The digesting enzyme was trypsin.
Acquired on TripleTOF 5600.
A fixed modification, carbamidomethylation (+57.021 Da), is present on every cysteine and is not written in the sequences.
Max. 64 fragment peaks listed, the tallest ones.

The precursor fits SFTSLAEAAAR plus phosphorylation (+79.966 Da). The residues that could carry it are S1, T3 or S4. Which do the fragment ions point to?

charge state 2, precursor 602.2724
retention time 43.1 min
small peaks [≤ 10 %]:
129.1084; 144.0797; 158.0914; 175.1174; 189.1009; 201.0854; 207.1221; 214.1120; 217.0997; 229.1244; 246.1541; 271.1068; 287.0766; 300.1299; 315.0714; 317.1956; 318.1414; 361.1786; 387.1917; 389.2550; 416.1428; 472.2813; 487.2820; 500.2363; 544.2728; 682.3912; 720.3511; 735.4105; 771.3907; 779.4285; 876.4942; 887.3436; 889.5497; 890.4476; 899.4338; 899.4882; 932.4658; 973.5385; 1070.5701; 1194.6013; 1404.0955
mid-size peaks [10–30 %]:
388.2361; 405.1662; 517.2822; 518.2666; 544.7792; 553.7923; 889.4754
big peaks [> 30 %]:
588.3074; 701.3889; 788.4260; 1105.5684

So it is S1: S(+79.97)FTSLAEAAAR. The signal assigned to b2 at 315.0714 and y9 at 889.4754 is compatible with S1 and not with T3. The evidence from b2 at 315.0714, y8 at 788.4260 and y9 at 889.4754 fits S1 and not S4.

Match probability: 0.99
Labelled peaks: y6 (588.3074); y8 (788.4260); y7 (701.3889); y4 (388.2361); y5 (517.2822); y9 (889.4754); b5-98 (518.2666); y1 (175.1174); b2-98 (217.0997); internal AE (201.0854); y2 (246.1541); b3-98 (318.1414); b2 (315.0714); y3 (317.1956); a2 (287.0766); y1-17 (158.0914); y8-17 (771.3907); b8 (887.3436)